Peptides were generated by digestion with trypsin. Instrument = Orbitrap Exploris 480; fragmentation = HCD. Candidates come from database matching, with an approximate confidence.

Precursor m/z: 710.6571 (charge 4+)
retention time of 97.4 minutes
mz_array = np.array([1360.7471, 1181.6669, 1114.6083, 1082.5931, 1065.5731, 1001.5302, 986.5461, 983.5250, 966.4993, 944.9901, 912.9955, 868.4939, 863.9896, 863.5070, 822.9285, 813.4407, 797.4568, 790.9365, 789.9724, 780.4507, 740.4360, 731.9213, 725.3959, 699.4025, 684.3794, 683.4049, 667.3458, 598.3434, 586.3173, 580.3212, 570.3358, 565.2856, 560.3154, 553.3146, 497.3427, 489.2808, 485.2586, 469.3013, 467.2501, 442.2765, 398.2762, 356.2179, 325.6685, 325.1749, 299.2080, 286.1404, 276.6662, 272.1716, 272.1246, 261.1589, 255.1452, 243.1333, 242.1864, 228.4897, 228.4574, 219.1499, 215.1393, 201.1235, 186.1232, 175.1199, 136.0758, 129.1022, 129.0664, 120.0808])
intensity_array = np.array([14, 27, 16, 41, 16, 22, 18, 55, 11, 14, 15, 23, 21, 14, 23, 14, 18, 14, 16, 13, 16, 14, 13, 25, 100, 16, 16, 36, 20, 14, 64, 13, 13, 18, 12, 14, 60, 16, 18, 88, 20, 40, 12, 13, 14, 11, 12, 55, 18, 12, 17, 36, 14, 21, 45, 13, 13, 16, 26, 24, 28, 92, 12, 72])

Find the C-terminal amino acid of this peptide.
Arginine, symbol R.

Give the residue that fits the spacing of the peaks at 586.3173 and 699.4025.
The observed gap, 113.0852, agrees with the residue mass of leucine or isoleucine (L/I), 113.0841.

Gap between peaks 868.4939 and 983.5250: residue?
Spacing 115.0311 -> aspartate (D), residue mass 115.0269.

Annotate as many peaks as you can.
175.1199 = y1; 272.1716 = y2; 442.2765 = y4; 570.3358 = y5; 684.3794 = y6; 797.4568 = y7; 868.4939 = y8; 983.5250 = y9; 1082.5931 = y10; 1181.6669 = y11; 740.4360 = y14++; 789.9724 = y15++; 863.5070 = y16++; 242.1864 = b2; 586.3173 = b6; 699.4025 = b7; 813.4407 = b8; 1001.5302 = b10; 1114.6083 = b11; 1360.7471 = b13; 255.1452 = y2-NH3; 553.3146 = y5-NH3; 667.3458 = y6-NH3; 966.4993 = y9-NH3; 1065.5731 = y10-NH3; 731.9213 = y14-NH3++; 129.0664 = int. GA; 186.1232 = int. GK; 201.1235 = int. SL; 261.1589 = int. LF; 286.1404 = int. VDA; 299.2080 = int. LGK; 398.2762 = int. VLGK; 120.0808 = F immonium

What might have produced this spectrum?
LKESGAINTSLFVLGKVVDALNQGLPR (prob. 98%)

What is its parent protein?
Kinesin-like protein KIF22 (KIF22, Q14807), residues 291 to 317.